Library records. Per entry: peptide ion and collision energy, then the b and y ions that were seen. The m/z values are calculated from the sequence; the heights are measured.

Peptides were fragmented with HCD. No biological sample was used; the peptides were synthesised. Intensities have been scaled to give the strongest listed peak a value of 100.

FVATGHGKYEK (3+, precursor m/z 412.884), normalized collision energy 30
m/z: 147.113 intensity: 17 id: y1+
m/z: 247.144 intensity: 15 id: b2+
m/z: 276.155 intensity: 5 id: y2+
m/z: 381.201 intensity: 21 id: y6++
m/z: 409.711 intensity: 23 id: y7++
m/z: 439.219 intensity: 8 id: y3+
m/z: 460.235 intensity: 36 id: y8++
m/z: 481.248 intensity: 2 id: b9++
m/z: 495.754 intensity: 100 id: y9++
m/z: 545.288 intensity: 21 id: y10++
m/z: 567.314 intensity: 2 id: y4+
m/z: 624.335 intensity: 22 id: y5+
m/z: 761.394 intensity: 8 id: y6+
m/z: 818.416 intensity: 16 id: y7+
m/z: 919.463 intensity: 7 id: y8+

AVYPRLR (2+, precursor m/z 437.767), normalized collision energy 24
m/z: 171.113 intensity: 89 id: b2+
m/z: 175.119 intensity: 77 id: y1+
m/z: 271.182 intensity: 50 id: y4++
m/z: 288.203 intensity: 7 id: y2+
m/z: 334.176 intensity: 19 id: b3+
m/z: 350.711 intensity: 14 id: b6++
m/z: 352.714 intensity: 100 id: y5++
m/z: 402.248 intensity: 23 id: y6++
m/z: 541.357 intensity: 70 id: y4+
m/z: 587.330 intensity: 16 id: b5+
m/z: 700.414 intensity: 61 id: b6+
m/z: 704.420 intensity: 52 id: y5+

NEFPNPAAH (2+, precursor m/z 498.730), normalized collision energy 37
m/z: 156.077 intensity: 90 id: y1+
m/z: 227.114 intensity: 35 id: y2+
m/z: 244.093 intensity: 62 id: b2+
m/z: 298.151 intensity: 8 id: y3+
m/z: 303.653 intensity: 14 id: y6++
m/z: 377.188 intensity: 7 id: y7++
m/z: 391.161 intensity: 21 id: b3+
m/z: 395.204 intensity: 100 id: y4+
m/z: 509.247 intensity: 15 id: y5+
m/z: 606.299 intensity: 37 id: y6+
m/z: 753.368 intensity: 9 id: y7+

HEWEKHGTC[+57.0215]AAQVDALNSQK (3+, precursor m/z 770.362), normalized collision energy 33
m/z: 147.113 intensity: 33 id: y1+
m/z: 267.109 intensity: 100 id: b2+
m/z: 362.203 intensity: 22 id: y3+
m/z: 476.246 intensity: 22 id: y4+
m/z: 583.246 intensity: 22 id: b9++
m/z: 589.330 intensity: 22 id: y5+
m/z: 618.764 intensity: 22 id: b10++
m/z: 654.283 intensity: 44 id: b11++
m/z: 660.367 intensity: 33 id: y6+
m/z: 718.312 intensity: 56 id: b12++
m/z: 767.846 intensity: 22 id: b13++
m/z: 775.394 intensity: 44 id: y7+
m/z: 825.360 intensity: 22 id: b14++
m/z: 860.878 intensity: 33 id: b15++
m/z: 874.463 intensity: 44 id: y8+
m/z: 974.442 intensity: 22 id: b17++
m/z: 1002.521 intensity: 33 id: y9+
m/z: 1021.989 intensity: 44 id: y18++
m/z: 1073.559 intensity: 33 id: y10+
m/z: 1086.511 intensity: 33 id: y19++